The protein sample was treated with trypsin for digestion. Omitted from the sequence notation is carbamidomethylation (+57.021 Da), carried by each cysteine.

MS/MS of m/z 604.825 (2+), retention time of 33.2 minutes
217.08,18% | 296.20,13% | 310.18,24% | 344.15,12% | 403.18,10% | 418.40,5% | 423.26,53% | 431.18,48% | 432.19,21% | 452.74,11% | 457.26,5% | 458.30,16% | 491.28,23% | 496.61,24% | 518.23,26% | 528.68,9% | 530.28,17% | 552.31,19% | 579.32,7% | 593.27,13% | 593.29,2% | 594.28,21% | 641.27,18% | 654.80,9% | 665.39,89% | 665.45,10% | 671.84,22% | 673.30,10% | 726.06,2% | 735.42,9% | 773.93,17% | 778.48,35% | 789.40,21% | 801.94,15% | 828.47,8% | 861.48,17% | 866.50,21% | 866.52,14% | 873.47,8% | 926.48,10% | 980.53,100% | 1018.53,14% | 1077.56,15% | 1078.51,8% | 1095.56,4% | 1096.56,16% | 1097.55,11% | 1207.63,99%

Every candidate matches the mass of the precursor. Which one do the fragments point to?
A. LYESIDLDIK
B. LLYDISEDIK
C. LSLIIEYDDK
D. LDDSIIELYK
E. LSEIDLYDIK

D fits best. The b and y ion matches total 1 for A, 1 for B, 1 for C, 9 for D and 1 for E.

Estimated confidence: high, 99%
Annotation: 310.18: y2 | 423.26: y3 | 552.31: y4 | 665.39: y5 | 778.48: y6 | 980.53: y8 | 1095.56: y9 | 344.15: b3 | 431.18: b4 | 1077.56: y9-18 | 1078.51: y9-17 | 403.18: a4